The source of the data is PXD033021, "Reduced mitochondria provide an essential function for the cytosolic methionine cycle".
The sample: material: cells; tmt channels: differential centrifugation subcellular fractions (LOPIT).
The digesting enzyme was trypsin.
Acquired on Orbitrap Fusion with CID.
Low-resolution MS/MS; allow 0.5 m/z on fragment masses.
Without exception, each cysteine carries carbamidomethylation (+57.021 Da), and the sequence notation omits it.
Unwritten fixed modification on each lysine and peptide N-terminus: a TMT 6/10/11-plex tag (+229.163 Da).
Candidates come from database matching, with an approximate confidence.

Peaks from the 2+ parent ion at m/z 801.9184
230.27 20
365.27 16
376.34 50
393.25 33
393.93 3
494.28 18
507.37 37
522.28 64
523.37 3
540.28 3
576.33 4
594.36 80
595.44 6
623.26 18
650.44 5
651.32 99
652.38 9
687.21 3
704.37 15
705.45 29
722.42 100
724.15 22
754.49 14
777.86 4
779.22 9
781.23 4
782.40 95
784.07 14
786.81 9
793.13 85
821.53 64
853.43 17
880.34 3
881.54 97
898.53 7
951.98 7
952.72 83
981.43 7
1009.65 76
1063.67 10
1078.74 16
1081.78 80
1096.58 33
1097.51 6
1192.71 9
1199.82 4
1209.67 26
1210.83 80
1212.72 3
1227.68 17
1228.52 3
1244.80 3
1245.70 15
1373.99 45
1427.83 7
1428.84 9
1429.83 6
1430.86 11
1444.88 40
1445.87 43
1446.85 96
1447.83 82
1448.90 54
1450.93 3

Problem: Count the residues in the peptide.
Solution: Residue count: 9.

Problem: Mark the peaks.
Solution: 376.34 y1 +K; 507.37 y2 +M; 594.36 y3 +S; 722.42 y4 +Q; 821.53 y5 +V; 952.72 y6 +M; 1081.78 y7 +E; 1210.83 y8 +E; 393.25 b1 +Y; 522.28 b2 +E; 651.32 b3 +E; 782.40 b4 +M; 881.54 b5 +V; 1009.65 b6 +Q; 1096.58 b7 +S; 1227.68 b8 +M; 576.33 y3-H2O; 704.37 y4-H2O; 705.45 y4-NH3; 1063.67 y7-H2O; 1192.71 y8-H2O; 1209.67 b8-H2O; 365.27 a1; 494.28 a2; 623.26 a3; 754.49 a4; 853.43 a5; 793.13 p-H2O^2; 523.37 b2 iso1; 595.44 y3 iso1; 652.38 b3 iso1; 1097.51 b7 iso1; 1228.52 b8 iso1

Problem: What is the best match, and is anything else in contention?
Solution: YEEMVQSMK (prob. 0.99)

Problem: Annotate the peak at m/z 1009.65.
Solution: The ion observed at m/z 1009.65 is b6. It represents the first 6 residues (YEEMVQ), charge 1+.

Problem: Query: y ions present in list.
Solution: y1, y2, y3, y4, y5, y6, y7 and y8.

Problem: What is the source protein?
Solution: 14-3-3 protein epsilon (PAPYR_2795, A0ABQ8UP39), residues 22 to 30.

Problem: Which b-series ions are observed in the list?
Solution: b1, b2, b3, b4, b5, b6, b7 and b8.